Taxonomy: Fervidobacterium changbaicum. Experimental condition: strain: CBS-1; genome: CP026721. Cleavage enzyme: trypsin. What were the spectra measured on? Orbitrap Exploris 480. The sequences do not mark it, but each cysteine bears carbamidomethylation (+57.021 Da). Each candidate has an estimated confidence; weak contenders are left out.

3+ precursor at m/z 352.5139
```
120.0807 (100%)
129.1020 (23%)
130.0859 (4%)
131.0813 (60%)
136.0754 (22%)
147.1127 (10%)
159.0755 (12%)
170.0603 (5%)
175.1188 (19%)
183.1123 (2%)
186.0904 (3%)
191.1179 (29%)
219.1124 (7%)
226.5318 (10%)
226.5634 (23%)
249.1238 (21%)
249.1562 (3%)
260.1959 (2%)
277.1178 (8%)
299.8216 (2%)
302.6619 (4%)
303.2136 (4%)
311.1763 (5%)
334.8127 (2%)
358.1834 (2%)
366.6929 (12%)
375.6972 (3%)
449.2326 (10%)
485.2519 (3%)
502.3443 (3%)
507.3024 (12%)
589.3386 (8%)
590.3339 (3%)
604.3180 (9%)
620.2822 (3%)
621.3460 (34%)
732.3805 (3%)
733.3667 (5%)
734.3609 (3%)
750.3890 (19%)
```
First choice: SAFENGFKR
Reliability: near certain
Mods: none; Elemental formula: C47H70N14O14; Monoisotopic mass: 1054.5196 Da; Intensity explained: 74%; Source protein: N-acetylglucosamine-6-phosphate deacetylase (nagA, A0ABX5QQK5)
Ion assignments:
```
120.0807 (100%) (Imm-F)
129.1020 (23%) (n/a)
130.0859 (4%) (n/a)
131.0813 (60%) (a2)
136.0754 (22%) (n/a)
147.1127 (10%) (n/a)
159.0755 (12%) (b2)
170.0603 (5%) (n/a)
175.1188 (19%) (y1)
183.1123 (2%) (n/a)
186.0904 (3%) (n/a)
191.1179 (29%) (internal AF-CO)
219.1124 (7%) (internal AF)
226.5318 (10%) (n/a)
226.5634 (23%) (n/a)
249.1238 (21%) (internal FE-CO)
249.1562 (3%) (n/a)
260.1959 (2%) (n/a)
277.1178 (8%) (internal FE)
299.8216 (2%) (y7^3)
302.6619 (4%) (y5-NH3^2)
303.2136 (4%) (y2)
311.1763 (5%) (y5^2)
334.8127 (2%) (n/a)
358.1834 (2%) (n/a)
366.6929 (12%) (y6-H2O^2)
375.6972 (3%) (y6^2)
449.2326 (10%) (y7^2)
485.2519 (3%) (n/a)
502.3443 (3%) (n/a)
507.3024 (12%) (y4)
589.3386 (8%) (n/a)
590.3339 (3%) (n/a)
604.3180 (9%) (y5-NH3)
620.2822 (3%) (n/a)
621.3460 (34%) (y5)
732.3805 (3%) (y6-H2O)
733.3667 (5%) (y6-NH3)
734.3609 (3%) (n/a)
750.3890 (19%) (y6)
```